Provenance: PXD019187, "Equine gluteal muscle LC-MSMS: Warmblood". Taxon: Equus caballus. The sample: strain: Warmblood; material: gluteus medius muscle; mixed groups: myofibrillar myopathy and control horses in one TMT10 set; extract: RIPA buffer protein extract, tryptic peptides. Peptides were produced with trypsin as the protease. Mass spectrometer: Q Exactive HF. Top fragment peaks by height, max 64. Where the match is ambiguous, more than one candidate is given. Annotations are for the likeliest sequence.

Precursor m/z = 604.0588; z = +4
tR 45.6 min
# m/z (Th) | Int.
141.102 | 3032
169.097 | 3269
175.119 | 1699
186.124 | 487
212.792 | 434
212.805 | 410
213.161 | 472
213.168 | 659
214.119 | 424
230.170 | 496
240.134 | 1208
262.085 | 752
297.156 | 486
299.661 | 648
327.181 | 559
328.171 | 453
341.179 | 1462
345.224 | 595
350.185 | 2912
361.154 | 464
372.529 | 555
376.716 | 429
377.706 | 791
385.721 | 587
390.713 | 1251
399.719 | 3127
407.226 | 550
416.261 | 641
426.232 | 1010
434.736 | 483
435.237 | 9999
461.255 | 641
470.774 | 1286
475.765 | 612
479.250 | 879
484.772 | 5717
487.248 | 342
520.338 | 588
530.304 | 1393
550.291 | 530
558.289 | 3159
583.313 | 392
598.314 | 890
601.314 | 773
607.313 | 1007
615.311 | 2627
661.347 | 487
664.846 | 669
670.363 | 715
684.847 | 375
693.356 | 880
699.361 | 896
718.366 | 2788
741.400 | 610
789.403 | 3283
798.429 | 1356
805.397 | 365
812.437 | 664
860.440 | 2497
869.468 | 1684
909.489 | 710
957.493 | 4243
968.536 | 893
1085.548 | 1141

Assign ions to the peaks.
175.119 (y(1)) | 345.224 (y(3)) | 416.261 (y(4)) | 530.304 (y(5)) | 661.347 (y(6)) | 718.366 (y(7)) | 789.403 (y(8)) | 860.440 (y(9)) | 957.493 (y(10)) | 479.250 (y(10)++) | 1085.548 (y(12)) | 461.255 (b(3)) | 598.314 (b(4)) | 299.661 (b(4)++) | 699.361 (b(5)) | 350.185 (b(5)++) | 798.429 (b(6)) | 399.719 (b(6)++) | 869.468 (b(7)) | 435.237 (b(7)++) | 968.536 (b(8)) | 484.772 (b(8)++) | 558.289 (b(9)++) | 615.311 (b(10)++) | 664.846 (b(11)++) | 693.356 (b(12)++) | 341.179 (b(5)-H2O++) | 390.713 (b(6)-H2O++) | 426.232 (b(7)-H2O++) | 475.765 (b(8)-H2O++) | 684.847 (b(12)-NH3++) | 141.102 (int AP-CO) | 169.097 (int AP) | 186.124 (int NV-CO) | 214.119 (int NV) | 240.134 (int APA) | 262.085 (int M(+15.99)N) | 297.156 (int GAPA) | 361.154 (int VM(+15.99)N) | 230.170 (intact tag)

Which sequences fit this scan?
(+229.16)-SGSHTVAVM(+15.99)NVGAPAAGMNAAVR (very high)

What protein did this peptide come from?
ATP-dependent 6-phosphofructokinase, muscle type (PFKM, Q867C9), residues 398 to 420.

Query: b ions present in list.
b3, b4, b5, b6, b7, b8, b9, b10, b11 and b12.